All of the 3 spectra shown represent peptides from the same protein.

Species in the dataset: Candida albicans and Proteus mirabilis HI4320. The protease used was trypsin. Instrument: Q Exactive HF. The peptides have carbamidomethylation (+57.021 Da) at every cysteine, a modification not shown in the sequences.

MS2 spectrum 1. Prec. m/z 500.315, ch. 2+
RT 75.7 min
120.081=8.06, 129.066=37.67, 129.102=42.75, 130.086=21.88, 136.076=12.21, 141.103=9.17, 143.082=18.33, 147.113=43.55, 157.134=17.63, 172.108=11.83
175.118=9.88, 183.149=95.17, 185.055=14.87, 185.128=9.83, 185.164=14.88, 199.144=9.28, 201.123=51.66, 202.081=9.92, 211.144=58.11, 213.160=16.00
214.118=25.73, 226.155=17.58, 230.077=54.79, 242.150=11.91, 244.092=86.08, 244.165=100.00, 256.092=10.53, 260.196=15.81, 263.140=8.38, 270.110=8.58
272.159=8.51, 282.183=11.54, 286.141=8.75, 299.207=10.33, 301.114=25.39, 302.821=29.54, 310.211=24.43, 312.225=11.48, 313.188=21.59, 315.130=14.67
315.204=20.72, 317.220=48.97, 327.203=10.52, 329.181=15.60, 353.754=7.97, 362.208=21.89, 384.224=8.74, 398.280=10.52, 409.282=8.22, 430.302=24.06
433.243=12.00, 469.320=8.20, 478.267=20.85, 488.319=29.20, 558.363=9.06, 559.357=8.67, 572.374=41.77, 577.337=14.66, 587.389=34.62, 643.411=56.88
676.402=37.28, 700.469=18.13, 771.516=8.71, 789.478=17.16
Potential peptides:
1) LPIVVYAPK, 99%
Ions assigned: y1 (147.113) | y2 (244.165) | y3 (315.204) | y4 (478.267) | y5 (577.337) | y6 (676.402) | y7 (789.478) | b2 (211.144) | y1-18 (129.102) | y1-17 (130.086) | y2-18 (226.155) | a2 (183.149) | internal PIV (310.211) | internal IVV (312.225) | internal VVY (362.208) | internal PIVV (409.282) | internal VVYA (433.243) | imm. Y (136.076)
Apparently also in the isolation window: AGDIAAAIGLK (2+), giving b2 (129.066) | b3 (244.092) | y2 (260.196) | y3 (317.220) | y4 (430.302) | y6 (572.374) | y7 (643.411)

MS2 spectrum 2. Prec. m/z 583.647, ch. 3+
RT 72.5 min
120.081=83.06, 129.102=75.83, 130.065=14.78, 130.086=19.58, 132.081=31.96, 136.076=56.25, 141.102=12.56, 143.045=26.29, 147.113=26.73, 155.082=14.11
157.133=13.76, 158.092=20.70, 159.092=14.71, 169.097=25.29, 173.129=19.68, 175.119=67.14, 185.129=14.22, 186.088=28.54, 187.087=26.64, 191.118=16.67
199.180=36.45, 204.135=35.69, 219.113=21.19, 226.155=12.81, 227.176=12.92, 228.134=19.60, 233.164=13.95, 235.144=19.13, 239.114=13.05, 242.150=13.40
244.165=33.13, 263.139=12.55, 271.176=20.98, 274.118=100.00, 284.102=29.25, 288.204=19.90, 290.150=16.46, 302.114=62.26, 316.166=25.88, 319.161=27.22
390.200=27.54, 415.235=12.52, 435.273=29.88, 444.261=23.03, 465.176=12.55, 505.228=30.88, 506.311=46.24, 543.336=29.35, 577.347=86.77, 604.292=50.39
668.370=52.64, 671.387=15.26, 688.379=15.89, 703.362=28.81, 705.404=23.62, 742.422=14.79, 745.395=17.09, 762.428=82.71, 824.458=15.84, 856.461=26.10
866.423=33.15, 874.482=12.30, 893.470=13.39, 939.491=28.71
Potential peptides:
1) KPAFVQANMGQAAFIR, 99%
Ions assigned: y1 (175.119) | y2 (288.204) | y3 (435.273) | y4 (506.311) | y5 (577.347) | y6 (705.404) | y7 (762.428) | y8 (893.470) | b2 (226.155) | b4 (444.261) | b5 (543.336) | b6 (671.387) | b7 (742.422) | b8 (856.461) | y1-17 (158.092) | y2-17 (271.176) | y6-17 (688.379) | y7-17 (745.395) | internal AAF (290.150) | internal PAF (316.166) | internal PAFV (415.235) | imm. F (120.081)
Apparently also in the isolation window: DWYVVDADGK (2+), giving y1 (147.113) | y2 (204.135) | b2 (302.114) | y3 (319.161) | y4 (390.200) | b3 (465.176) | y5 (505.228) | y6 (604.292) | y7 (703.362) | y8 (866.423)

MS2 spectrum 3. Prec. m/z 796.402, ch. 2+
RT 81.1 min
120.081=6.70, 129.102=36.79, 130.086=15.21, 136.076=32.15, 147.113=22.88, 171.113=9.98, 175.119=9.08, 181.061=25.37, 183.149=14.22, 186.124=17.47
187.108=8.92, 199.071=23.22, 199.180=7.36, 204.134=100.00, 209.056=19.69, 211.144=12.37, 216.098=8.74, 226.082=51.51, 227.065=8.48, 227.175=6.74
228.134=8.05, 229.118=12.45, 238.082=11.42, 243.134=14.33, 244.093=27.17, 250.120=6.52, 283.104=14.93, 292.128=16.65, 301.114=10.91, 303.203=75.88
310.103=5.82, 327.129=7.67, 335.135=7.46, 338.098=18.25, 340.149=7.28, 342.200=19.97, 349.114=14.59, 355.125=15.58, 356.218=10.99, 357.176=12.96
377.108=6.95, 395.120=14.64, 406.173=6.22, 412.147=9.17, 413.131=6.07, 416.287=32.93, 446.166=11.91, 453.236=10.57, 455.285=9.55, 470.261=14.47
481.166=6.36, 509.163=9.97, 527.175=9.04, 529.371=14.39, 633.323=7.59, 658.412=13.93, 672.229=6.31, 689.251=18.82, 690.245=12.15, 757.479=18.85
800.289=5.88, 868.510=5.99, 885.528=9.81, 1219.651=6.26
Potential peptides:
1) ENEGNYQVELIVGK, 99%
Ions assigned: y1 (147.113) | y2 (204.134) | y3 (303.203) | y4 (416.287) | y5 (529.371) | y6 (658.412) | y7 (757.479) | b2 (244.093) | y1-18 (129.102) | y1-17 (130.086) | y2-18 (186.124) | y2-17 (187.108) | y8-17 (868.510) | b2-18 (226.082) | b2-17 (227.065) | b3-18 (355.125) | b4-18 (412.147) | b4-17 (413.131) | b5-17 (527.175) | b6-18 (689.251) | a2 (216.098) | internal LI-28 (199.180) | internal LI (227.175) | internal QV (228.134) | internal VE (229.118) | internal EL (243.134) | internal NEG-18 (283.104) | internal YQ (292.128) | internal NEG (301.114) | internal GNY (335.135) | internal VEL (342.200) | internal ELI (356.218) | internal QVE (357.176) | internal NYQ (406.173) | internal VELI (455.285) | internal QVEL (470.261) | imm. Y (136.076)

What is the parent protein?
Ecotin (eco, B4F0H3, Proteus mirabilis).

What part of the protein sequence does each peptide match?
ENEGNYQVELIVGK (49-62), KPAFVQANMGQAAFIR (111-126), LPIVVYAPK (131-139).

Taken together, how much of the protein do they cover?
They cover 24% of the protein, 39 of its 160 residues.